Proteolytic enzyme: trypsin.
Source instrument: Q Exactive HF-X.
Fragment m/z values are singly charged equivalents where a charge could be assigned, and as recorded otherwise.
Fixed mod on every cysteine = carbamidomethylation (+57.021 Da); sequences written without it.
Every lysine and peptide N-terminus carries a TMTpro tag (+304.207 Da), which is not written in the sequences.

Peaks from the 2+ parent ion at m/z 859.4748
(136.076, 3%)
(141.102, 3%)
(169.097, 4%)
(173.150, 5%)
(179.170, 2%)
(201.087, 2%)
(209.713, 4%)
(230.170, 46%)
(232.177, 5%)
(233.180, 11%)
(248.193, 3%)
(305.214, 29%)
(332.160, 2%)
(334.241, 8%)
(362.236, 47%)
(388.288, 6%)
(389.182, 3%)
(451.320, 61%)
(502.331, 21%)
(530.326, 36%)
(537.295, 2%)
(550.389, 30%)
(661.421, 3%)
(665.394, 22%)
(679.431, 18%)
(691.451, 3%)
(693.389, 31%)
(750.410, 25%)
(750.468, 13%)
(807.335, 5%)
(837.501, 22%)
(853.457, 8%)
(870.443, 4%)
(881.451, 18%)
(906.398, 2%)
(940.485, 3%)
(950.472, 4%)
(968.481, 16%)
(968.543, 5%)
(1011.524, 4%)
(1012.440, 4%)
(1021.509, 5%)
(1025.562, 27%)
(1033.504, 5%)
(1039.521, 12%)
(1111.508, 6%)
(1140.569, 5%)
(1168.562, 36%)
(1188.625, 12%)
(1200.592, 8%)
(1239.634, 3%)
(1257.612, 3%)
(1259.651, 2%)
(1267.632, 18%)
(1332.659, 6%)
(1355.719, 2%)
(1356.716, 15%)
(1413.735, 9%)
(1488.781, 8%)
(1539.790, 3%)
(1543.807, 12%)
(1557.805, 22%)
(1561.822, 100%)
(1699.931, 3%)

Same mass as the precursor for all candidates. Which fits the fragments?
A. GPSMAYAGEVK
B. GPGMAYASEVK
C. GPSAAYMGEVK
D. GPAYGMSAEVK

Candidate D, GPAYGMSAEVK. How many b and y ions does each candidate match? 9 for A, 11 for B, 9 for C and 19 for D.

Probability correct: 0.99
Fragment ions: [(451.320, "y1"), (362.236, "b1"), (530.326, "b3"), (1168.562, "b9"), (693.389, "b4"), (550.389, "y2"), (305.214, "whole tag"), (1025.562, "y7"), (750.410, "b5"), (665.394, "a4"), (837.501, "y5"), (502.331, "a3"), (881.451, "b6"), (1267.632, "b10"), (679.431, "y3"), (968.481, "b7"), (1356.716, "y10"), (750.468, "y4"), (1039.521, "b8"), (1188.625, "y8"), (853.457, "a6"), (334.241, "a1"), (968.543, "y6"), (1140.569, "a9"), (1021.509, "b8-H2O"), (169.097, "PA internal"), (1011.524, "a8"), (950.472, "b7-H2O"), (389.182, "PAYG internal"), (136.076, "imm(Y)"), (661.421, "y3-H2O"), (1239.634, "a10"), (940.485, "a7"), (141.102, "PA-CO internal"), (201.087, "AE internal"), (332.160, "PAY internal"), (1259.651, "y9")]